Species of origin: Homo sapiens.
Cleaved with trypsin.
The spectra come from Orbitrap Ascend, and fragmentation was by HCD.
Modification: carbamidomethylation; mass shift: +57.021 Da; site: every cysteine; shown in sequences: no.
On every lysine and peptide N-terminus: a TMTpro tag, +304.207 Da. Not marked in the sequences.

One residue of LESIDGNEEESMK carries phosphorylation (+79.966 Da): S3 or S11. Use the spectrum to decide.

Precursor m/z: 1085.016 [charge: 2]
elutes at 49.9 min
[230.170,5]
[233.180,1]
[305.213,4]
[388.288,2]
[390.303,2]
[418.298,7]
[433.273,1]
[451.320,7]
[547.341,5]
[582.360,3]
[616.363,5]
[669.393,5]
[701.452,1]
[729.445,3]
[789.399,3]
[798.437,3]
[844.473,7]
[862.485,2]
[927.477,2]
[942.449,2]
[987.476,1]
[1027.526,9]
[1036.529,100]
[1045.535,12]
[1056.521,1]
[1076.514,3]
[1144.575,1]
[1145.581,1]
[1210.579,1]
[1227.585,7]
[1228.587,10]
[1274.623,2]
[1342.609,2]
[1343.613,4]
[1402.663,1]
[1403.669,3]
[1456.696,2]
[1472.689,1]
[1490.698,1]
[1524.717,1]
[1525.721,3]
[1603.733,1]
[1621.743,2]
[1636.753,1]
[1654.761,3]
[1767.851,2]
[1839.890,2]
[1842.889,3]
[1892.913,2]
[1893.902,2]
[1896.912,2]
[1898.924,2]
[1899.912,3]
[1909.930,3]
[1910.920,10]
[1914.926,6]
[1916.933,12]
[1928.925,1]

The modification resides on S3; written in full, LES[Phospho]IDGNEEESMK. There is a fit between y(3) at 669.393, y(4) at 798.437 and y(8) at 1227.585 and S3, and none between y(3) at 669.393, y(4) at 798.437 and y(8) at 1227.585 and S11.

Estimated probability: 99%
Interpreted peaks: 451.320 = y(1), 582.360 = y(2), 669.393 = y(3), 798.437 = y(4), 927.477 = y(5), 1056.521 = y(6), 1227.585 = y(8), 1342.609 = y(9), 418.298 = b(1), 547.341 = b(2), 942.449 = b(5), 1524.717 = y(11)-H3PO4, 616.363 = b(3)-H3PO4, 729.445 = b(4)-H3PO4, 844.473 = b(5)-H3PO4, 1144.575 = b(8)-H3PO4, 1402.663 = b(10)-H3PO4, 390.303 = a(1), 1076.514 = precursor-NH3(2+), 305.213 = whole tag, 1145.581 = b(8)-H3PO4 isotope, 1228.587 = y(8) isotope